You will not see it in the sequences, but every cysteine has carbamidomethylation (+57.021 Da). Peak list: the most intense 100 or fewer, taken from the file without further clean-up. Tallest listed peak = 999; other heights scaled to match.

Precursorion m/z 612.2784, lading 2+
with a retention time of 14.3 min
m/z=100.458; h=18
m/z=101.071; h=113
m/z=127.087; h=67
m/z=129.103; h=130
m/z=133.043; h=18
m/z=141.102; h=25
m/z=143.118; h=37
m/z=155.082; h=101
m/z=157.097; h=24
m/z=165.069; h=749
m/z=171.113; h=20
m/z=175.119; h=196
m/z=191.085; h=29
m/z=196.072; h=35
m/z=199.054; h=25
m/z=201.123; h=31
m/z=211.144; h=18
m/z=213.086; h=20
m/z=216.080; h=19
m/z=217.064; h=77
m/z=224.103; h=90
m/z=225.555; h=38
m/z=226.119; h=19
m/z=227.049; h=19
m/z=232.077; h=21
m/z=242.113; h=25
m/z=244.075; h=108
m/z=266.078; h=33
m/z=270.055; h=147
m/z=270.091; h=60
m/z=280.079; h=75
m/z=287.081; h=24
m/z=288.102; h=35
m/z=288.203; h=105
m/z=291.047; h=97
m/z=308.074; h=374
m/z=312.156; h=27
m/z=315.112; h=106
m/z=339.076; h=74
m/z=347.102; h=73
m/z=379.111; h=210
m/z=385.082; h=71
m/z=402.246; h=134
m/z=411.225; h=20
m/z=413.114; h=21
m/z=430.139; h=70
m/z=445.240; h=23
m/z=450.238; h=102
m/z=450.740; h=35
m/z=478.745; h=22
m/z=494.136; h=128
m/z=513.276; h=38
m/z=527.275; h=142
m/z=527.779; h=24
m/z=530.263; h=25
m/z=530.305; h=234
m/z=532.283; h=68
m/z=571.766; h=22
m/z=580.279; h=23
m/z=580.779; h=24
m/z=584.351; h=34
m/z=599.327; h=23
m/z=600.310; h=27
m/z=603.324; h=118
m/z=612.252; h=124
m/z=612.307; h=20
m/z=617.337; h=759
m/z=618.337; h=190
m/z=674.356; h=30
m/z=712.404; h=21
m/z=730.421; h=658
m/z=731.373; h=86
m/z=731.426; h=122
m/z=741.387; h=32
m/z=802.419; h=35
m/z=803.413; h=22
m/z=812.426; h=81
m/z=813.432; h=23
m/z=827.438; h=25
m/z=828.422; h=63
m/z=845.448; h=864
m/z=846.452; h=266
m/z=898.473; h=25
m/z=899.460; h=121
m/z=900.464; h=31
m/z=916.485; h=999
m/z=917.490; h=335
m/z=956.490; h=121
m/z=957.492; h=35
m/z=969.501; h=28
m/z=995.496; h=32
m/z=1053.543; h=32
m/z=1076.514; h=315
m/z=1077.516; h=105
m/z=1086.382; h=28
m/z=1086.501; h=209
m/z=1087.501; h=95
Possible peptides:
1. M[Oxidation]CADLSQNLR, probability 99%
Elemental formula: C47H82N16O18S2
Calculated mass: 1222.5434 Da
Precursor error: -1.0 ppm
Bond coverage: 9 of 9
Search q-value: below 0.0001
Protein match: Histocompatibility antigen 60a (H60a, Q3TDZ7)
Measured neutral mass: 1222.542 Da
Order not fixed by the main ion series: none
Annotation: y8 at 916.485, y7 at 845.448, y5 at 617.337, y6 at 730.421, b2 at 308.074, y8 13C at 917.490, y9 at 1076.514, y7 13C at 846.452, y4 at 530.305, b3 at 379.111, y1 at 175.119, y5 13C at 618.337, y3 at 402.246, b4 at 494.136, y6 13C at 731.426, y8-NH3 at 899.460, imm. Q at 101.071, b2-CH4SO at 244.075, b3-CH4SO at 315.112, y9 13C at 1077.516, y2 at 288.203, y8-NH3 2+ at 450.238, a2 at 280.079, int CAD at 347.102, b4-CH4SO at 430.139, y7-NH3 at 828.422, y4-NH3 at 513.276, y8-NH3 2+ 13C at 450.740, y8-NH3 13C at 900.464, int LS at 201.123, y5-NH3 at 600.310, y7-H2O at 827.438, y8-H2O at 898.473, precursor-CH4SO 2+ 13C at 580.779, precursor-CH4SO 2+ at 580.279, y5-H2O at 599.327, int CA at 232.077, y6-H2O at 712.404, imm. C(cam) at 133.043

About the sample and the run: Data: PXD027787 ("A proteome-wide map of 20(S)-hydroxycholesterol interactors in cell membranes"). Sample source (organism): Mus musculus. Proteins were proteolysed with trypsin. Acquired with HCD fragmentation.